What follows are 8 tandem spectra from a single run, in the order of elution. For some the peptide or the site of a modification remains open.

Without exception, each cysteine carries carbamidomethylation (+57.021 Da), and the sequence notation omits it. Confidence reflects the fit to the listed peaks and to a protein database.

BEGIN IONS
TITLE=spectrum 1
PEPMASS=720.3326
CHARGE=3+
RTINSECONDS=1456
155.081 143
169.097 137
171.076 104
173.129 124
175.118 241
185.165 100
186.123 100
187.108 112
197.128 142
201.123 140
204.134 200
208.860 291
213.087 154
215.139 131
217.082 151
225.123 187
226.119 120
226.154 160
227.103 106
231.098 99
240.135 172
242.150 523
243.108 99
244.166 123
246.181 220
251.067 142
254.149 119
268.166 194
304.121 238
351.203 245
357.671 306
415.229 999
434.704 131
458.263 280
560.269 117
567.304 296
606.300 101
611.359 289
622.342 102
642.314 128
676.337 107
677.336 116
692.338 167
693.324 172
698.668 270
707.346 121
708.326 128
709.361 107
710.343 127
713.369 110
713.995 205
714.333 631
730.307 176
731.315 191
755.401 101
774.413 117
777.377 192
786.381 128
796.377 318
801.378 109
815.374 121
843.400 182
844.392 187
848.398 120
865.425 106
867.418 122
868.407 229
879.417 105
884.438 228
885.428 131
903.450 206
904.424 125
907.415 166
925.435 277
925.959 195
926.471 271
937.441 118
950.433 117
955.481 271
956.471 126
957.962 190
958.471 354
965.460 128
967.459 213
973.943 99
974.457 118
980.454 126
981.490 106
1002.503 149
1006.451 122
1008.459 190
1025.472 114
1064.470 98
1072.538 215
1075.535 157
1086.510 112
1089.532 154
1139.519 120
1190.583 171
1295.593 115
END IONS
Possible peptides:
  KAAQNELEAMM(ox)ESKDDFGK isolated at M+1, 0.85
  KAAQNELEAM(ox)MESKDDFGK isolated at M+1, 0.15
Same sequence; the site is what is uncertain.
Elemental formula: C89H144N24O34S2
Intensity explained: 22%
Cleavages seen: 11 of 18
Ion assignments for the leading candidate:
mz,ion
204.13,y2+ +GK
351.20,y3+ +F
709.36,y6+ +KDD
796.38,y7+ +S
925.44,y8+ +E
642.31,b6+
755.40,b7+ +L
884.44,b8+ +E
955.48,b9+ +A
1086.51,b10+ +M
1006.45,b18++
186.12,y2-H2O+
187.11,y2-NH3+
692.34,y6-NH3+
907.42,y8-H2O+
1008.46,y9-CH4SO+
254.15,b3-NH3+
867.42,b8-NH3+
714.00,precursor-H2O+++
714.33,precursor-NH3+++

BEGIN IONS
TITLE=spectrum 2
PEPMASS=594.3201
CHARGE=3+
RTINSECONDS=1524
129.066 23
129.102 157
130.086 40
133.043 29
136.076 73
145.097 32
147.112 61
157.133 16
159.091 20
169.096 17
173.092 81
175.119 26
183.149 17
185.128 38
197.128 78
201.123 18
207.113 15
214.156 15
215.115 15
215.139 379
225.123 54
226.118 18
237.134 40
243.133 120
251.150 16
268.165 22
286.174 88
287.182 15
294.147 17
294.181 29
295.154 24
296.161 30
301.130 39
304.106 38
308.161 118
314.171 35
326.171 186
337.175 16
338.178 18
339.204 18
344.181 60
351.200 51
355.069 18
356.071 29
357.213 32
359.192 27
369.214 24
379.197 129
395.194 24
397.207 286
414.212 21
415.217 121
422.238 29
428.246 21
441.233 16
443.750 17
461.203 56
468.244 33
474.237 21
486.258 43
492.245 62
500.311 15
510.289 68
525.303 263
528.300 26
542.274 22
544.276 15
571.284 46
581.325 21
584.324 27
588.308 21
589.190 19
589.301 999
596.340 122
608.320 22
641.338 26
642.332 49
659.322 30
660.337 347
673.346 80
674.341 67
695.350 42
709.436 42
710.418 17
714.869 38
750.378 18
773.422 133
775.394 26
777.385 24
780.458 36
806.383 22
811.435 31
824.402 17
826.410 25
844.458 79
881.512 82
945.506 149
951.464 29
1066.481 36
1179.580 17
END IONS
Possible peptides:
  KVHVHLDGAQSWGAFK isolated at M+1, 0.90
Elemental formula: C82H122N24O21
Intensity explained: 9%
Cleavages seen: 10 of 15
Ion assignments:
mz,ion
147.11,y1+ +K
294.18,y2+ +F
422.24,y4+ +GA
608.32,y5+ +W
695.35,y6+ +S
951.46,y9+ +GAQ
1066.48,y10+ +D
1179.58,y11+ +L
826.41,y15++
443.75,b8++
129.10,y1-H2O+
130.09,y1-NH3+
806.38,y7-NH3+
584.32,b5-NH3+
588.31,precursor-NH3+++
159.09,Imm-W

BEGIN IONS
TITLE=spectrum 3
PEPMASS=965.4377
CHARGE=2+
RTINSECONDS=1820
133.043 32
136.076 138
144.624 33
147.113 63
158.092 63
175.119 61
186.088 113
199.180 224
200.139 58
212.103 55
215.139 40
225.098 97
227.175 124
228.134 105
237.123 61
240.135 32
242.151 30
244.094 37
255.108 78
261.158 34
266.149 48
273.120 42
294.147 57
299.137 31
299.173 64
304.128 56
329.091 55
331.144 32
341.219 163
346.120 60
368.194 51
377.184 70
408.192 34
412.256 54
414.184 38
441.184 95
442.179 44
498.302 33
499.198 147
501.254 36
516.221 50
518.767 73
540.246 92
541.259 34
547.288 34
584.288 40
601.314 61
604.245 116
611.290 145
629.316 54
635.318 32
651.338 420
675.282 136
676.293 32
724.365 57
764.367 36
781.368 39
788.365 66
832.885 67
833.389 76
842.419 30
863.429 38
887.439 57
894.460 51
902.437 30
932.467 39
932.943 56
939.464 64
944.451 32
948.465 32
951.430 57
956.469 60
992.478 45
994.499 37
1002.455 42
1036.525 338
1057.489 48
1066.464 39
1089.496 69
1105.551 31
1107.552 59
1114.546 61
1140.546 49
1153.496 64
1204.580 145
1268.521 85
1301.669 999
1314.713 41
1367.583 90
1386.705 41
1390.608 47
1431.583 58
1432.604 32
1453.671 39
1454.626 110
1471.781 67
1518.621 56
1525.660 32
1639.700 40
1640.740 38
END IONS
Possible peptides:
  TYPNSCTLEVEACISGK isolated at M+1, 0.70
Ion assignments:
mz,ion
147.11,y1+ +K
635.32,y6+
764.37,y7+ +E
863.43,y8+ +V
992.48,y9+ +E
1105.55,y10+ +L
1453.67,y13+ +SCT
832.89,y15++ +PN
1066.46,b9+
237.12,a2+
133.04,Imm-C(cam)
136.08,Imm-Y
833.39,y15++ M+1

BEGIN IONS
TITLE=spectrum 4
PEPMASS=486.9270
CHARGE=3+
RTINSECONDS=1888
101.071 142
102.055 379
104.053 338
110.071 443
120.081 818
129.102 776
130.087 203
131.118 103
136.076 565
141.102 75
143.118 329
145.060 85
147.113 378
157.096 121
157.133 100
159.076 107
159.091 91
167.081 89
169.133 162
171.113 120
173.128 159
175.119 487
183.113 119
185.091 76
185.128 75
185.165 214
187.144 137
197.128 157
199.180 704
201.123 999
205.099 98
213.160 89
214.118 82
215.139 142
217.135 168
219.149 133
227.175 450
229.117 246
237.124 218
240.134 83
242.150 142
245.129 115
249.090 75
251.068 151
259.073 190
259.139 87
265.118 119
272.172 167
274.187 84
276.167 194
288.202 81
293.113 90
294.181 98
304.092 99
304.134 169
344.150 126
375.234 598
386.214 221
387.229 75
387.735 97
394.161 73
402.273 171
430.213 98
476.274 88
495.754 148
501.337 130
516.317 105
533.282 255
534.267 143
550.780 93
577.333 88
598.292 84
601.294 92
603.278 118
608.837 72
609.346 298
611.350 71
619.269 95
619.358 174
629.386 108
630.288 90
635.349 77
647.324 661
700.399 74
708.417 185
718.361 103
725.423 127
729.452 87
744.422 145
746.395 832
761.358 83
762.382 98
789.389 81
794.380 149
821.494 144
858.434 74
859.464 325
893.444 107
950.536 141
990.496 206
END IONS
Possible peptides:
  SGVTYELVSHIPR isolated at M+1, 0.80
Ion assignments:
mz,ion
175.12,y1+ +R
272.17,y2+ +P
609.35,y5+ +SHI
708.42,y6+ +V
821.49,y7+ +L
950.54,y8+ +E
145.06,b2+ +SG
619.27,b6-H2O+
102.06,Imm-E
110.07,Imm-H
136.08,Imm-Y

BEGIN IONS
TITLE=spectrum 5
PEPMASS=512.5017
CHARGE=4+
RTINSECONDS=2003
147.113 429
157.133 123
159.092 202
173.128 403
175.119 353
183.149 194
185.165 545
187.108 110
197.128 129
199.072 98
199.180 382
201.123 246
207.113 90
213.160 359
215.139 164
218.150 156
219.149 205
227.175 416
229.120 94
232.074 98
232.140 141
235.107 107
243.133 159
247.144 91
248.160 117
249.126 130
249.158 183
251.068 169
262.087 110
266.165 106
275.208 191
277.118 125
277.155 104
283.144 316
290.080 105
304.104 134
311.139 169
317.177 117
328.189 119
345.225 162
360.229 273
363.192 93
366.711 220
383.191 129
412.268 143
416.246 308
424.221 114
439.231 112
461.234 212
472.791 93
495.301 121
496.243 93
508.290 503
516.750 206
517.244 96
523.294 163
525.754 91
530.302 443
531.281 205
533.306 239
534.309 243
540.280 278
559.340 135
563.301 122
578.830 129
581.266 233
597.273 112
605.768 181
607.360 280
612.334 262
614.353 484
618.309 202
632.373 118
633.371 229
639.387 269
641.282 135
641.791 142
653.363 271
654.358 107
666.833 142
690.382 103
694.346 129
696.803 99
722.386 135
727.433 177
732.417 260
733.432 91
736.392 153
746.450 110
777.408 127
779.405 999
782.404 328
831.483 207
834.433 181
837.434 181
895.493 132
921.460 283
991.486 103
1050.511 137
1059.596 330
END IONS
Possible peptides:
  LVFYLEACESGSMFHKK isolated at M+1, 0.99
Elemental formula: C93H140N22O26S2
Intensity explained: 21%
Cleavages seen: 14 of 16
Ion assignments:
mz,ion
147.11,y1+ +K
275.21,y2+ +K
412.27,y3+ +H
559.34,y4+ +F
690.38,y5+ +M
777.41,y6+ +S
834.43,y7+ +G
921.46,y8+ +S
461.23,y8++
1050.51,y9+ +E
525.75,y9++
605.77,y10++ +C
641.28,y11++ +A
213.16,b2+ +LV
360.23,b3+ +F
523.29,b4+ +Y
516.75,y9-H2O++
517.24,y9-NH3++
696.80,y12-H2O++
185.17,a2+
424.22,FYL internal

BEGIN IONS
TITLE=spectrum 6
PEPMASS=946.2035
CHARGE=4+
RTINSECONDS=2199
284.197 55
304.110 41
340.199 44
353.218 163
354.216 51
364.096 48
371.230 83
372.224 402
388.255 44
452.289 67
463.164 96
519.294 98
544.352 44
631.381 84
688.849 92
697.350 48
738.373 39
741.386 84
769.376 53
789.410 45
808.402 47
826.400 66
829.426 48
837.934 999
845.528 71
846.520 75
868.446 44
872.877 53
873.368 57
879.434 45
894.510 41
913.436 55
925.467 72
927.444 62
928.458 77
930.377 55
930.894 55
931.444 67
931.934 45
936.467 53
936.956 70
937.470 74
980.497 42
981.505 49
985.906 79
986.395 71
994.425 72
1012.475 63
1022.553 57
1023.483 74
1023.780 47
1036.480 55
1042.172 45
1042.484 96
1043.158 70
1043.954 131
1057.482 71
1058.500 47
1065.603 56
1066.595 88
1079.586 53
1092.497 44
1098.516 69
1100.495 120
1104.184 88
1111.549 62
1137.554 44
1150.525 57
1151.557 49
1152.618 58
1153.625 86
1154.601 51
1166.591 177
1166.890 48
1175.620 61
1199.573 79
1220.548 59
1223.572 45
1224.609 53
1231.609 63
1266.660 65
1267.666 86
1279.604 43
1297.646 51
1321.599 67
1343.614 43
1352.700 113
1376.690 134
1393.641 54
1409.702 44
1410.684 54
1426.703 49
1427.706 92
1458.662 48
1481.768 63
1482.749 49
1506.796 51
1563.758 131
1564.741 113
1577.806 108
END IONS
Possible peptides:
  LAVSVWGPGKVEEEVIVQDNGDHTYSCQYFPQK isolated at M+2, 0.98
Elemental formula: C169H251N43O54S
Intensity explained: 27%
Cleavages seen: 18 of 32
Ion assignments:
mz,ion
372.22,y3+ +PQK
519.29,y4+ +F
1057.48,y8+
1220.55,y9+ +Y
1321.60,y10+ +T
1458.66,y11+ +H
872.88,y14++ +NGD
930.38,y15++ +D
994.43,y16++ +Q
1043.95,y17++ +V
1100.50,y18++ +I
1343.61,y22++
1104.18,y28+++
284.20,b3+ +LAV
371.23,b4+ +S
1352.70,b13+
1481.77,b14+ +E
741.39,b14++
937.47,b26+++
354.22,y3-H2O+
985.91,y16-NH3++
353.22,b4-H2O+
452.29,b5-H2O+
340.20,GPGK internal

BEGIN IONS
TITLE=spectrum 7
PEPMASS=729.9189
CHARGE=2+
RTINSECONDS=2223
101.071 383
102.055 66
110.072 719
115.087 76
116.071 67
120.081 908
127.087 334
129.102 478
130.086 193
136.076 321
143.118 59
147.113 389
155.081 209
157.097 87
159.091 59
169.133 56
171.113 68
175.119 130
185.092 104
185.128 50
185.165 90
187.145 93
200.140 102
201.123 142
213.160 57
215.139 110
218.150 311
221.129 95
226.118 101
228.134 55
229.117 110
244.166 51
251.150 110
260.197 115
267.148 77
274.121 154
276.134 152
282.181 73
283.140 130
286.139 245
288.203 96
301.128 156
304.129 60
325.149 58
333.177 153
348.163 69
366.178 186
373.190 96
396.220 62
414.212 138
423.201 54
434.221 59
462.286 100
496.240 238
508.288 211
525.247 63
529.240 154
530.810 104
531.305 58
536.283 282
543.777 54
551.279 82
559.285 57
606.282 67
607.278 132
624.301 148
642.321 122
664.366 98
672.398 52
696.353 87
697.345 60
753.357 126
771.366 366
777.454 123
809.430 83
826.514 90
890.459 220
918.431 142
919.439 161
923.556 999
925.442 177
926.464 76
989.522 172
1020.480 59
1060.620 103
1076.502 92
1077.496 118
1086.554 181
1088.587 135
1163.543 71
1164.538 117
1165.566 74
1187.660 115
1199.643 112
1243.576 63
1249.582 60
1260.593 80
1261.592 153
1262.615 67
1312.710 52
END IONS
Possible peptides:
  DLGLHPPVQELLK, 0.99
Elemental formula: C67H111N17O19
Intensity explained: 36%
Cleavages seen: 9 of 12
Peptide ends: one end was not made by the enzyme
Ion assignments:
mz,ion
147.11,y1+ +K
260.20,y2+ +L
826.51,y7+
923.56,y8+ +P
462.29,y8++
1060.62,y9+ +H
530.81,y9++
672.40,y12++ +LGL
229.12,b2+ +DL
286.14,b3+ +G
536.28,b5+ +LH
1086.55,b10+
543.78,b10++
1199.64,b11+ +L
1312.71,b12+ +L
129.10,y1-H2O+
130.09,y1-NH3+
201.12,a2+
508.29,a5+
551.28,PPVQE internal
664.37,PPVQEL internal
101.07,Imm-Q
102.06,Imm-E
110.07,Imm-H

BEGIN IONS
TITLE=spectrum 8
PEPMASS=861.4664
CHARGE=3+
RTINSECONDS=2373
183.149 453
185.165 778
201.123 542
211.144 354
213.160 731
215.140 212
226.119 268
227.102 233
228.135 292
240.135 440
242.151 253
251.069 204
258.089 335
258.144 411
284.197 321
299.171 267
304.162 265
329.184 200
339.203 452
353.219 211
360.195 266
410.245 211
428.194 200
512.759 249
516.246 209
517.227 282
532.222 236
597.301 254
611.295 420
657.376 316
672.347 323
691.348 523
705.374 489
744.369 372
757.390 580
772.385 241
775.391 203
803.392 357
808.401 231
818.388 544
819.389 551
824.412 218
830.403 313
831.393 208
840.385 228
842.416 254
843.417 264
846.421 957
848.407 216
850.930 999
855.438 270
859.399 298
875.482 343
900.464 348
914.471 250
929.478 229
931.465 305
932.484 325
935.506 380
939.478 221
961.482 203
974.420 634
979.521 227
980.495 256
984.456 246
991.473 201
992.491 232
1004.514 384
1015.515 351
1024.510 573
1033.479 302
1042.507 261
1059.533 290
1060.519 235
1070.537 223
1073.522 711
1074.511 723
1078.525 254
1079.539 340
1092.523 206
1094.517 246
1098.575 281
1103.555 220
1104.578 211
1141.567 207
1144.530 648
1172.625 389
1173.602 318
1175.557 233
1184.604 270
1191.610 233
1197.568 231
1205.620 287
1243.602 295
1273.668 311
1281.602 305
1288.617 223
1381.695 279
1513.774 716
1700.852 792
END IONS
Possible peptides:
  VASIQAVIVPCGLTVNLPEDEKTK isolated at M+1, 0.85
  VASIQ(deam)AVIVPCGLTVNLPEDEKTK, 0.05
Either deamidation, or the instrument picked a heavier isotope.
Elemental formula: C113H193N29O37S
Intensity explained: 15%
Cleavages seen: 6 of 23
Ion assignments for the leading candidate:
mz,ion
846.42,y7+
1172.63,y10+ +VNL
1273.67,y11+ +T
1700.85,y15+
850.93,y15++
900.46,y16++ +V
258.14,b3+ +VAS
842.42,y15-NH3++
240.14,b3-H2O+
353.22,b4-H2O+

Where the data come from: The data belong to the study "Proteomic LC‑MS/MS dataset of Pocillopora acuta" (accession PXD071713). Source organism: Pocillopora acuta. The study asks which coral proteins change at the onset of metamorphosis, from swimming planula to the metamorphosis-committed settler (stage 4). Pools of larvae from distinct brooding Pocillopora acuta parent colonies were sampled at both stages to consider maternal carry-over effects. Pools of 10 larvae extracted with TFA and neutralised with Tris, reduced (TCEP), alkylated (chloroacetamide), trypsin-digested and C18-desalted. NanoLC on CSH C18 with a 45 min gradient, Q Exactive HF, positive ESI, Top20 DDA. Conditions of this sample: material: whole larvae (pool of 10); time: stage 4 settler. Proteolysis was carried out with trypsin. The measurements used Q Exactive HF as the mass spectrometer and HCD for fragmentation.